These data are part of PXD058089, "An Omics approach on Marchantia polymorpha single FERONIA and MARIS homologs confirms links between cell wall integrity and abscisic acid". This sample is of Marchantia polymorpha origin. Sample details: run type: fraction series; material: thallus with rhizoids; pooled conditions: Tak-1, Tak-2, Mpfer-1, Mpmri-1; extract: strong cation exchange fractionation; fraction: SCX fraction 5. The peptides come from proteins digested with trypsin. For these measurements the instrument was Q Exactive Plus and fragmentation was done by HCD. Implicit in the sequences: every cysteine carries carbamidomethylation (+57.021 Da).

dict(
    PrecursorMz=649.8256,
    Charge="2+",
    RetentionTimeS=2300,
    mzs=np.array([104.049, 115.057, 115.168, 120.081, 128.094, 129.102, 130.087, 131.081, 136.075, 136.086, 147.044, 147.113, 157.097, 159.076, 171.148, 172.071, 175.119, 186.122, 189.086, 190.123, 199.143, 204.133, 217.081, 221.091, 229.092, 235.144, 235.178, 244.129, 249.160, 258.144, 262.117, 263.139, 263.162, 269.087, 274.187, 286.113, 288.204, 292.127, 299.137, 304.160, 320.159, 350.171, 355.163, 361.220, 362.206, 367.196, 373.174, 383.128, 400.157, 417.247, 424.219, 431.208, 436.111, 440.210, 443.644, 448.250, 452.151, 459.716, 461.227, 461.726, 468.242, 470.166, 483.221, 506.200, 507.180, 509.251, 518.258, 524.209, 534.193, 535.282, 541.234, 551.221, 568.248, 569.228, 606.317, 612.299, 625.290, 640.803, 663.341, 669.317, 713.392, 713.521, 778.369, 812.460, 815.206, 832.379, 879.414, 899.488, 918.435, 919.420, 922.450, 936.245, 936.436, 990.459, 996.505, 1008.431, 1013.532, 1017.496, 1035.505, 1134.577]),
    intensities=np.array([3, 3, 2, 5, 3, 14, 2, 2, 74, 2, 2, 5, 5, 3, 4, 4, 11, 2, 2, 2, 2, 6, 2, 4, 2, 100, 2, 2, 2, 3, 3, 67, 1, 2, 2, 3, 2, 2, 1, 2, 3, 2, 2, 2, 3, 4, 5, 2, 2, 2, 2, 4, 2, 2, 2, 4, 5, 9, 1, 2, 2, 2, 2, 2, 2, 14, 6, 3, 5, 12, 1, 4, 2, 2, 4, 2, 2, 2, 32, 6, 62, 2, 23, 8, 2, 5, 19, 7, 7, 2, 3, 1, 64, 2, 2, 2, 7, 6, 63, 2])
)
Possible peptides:
1) NGNNSVPQALER: 90%
Modified residues: none | Calculated mass: 1297.6375 Da | Share of listed intensity explained: 15% | Bonds covered: 8 of 11 | Neutral mass: 1297.637 Da | Residues whose order the peaks leave open: N1-G2, P7-A9
Identified fragments:
172.071  b2
175.119  y1
269.087  b3-NH3
286.113  b3
304.160  y2
383.128  b4-NH3
400.157  b4
417.247  y3
470.166  b5-NH3
568.248  b6-H2O
569.228  b6-NH3
713.392  y6
812.460  y7
899.488  y8
996.505  y9-NH3
1013.532  y9
Another precursor seems to contribute: YVVGTDGASSSVR (2+, m/z 649.32): b2 263.139, y2 274.187, y3 361.220, b3 362.206, y4 448.250, y5 535.282, y6 606.317, y7 663.341, y8 778.369, y9 879.414, y10 936.436, y11 1035.505, y12 1134.577